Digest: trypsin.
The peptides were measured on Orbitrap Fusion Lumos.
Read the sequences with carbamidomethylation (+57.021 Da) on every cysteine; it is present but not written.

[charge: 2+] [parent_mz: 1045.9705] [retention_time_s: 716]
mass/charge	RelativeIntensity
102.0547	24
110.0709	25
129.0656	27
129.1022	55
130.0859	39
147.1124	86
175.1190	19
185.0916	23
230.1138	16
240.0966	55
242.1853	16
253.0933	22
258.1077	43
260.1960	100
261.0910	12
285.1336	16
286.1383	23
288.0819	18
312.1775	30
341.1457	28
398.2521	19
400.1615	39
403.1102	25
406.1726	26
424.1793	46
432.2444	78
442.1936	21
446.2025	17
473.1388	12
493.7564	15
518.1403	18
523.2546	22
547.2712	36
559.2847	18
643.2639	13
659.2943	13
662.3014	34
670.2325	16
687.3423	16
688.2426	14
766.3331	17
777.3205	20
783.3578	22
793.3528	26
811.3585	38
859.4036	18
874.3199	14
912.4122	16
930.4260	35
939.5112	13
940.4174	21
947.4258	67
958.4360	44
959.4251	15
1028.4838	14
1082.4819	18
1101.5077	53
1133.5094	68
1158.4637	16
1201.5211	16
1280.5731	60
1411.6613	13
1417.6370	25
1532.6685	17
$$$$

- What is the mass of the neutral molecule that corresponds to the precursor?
  2089.926 Da, found by subtracting 1.00728 from the m/z and multiplying the difference by 2.

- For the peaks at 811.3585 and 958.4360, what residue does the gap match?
  The match is phenylalanine (F): gap 147.0775, residue mass 147.0684.

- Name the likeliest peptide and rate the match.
  1. EQTTVDHFWGLDDDGDLK (0.99)

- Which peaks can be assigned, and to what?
  147.1124 y1; 260.1960 y2; 432.2444 y4; 547.2712 y5; 662.3014 y6; 777.3205 y7; 947.4258 y9; 1133.5094 y10; 1280.5731 y11; 1417.6370 y12; 1532.6685 y13; 258.1077 b2; 811.3585 b7; 958.4360 b8; 1201.5211 b10; 129.1022 y1-H2O; 130.0859 y1-NH3; 242.1853 y2-H2O; 240.0966 b2-H2O; 341.1457 b3-H2O; 442.1936 b4-H2O; 793.3528 b7-H2O; 940.4174 b8-H2O; 102.0547 a1; 230.1138 a2; 783.3578 a7; 930.4260 a8; 253.0933 internal-DH; 285.1336 internal-HF; 286.1383 internal-GLD; 288.0819 internal-DDG; 400.1615 internal-DHF; 403.1102 internal-DDDG; 110.0709 Imm-H

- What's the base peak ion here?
  Ion: y2. m/z: 260.1960. Corresponds to the last 2 residues (LK), charge 1+.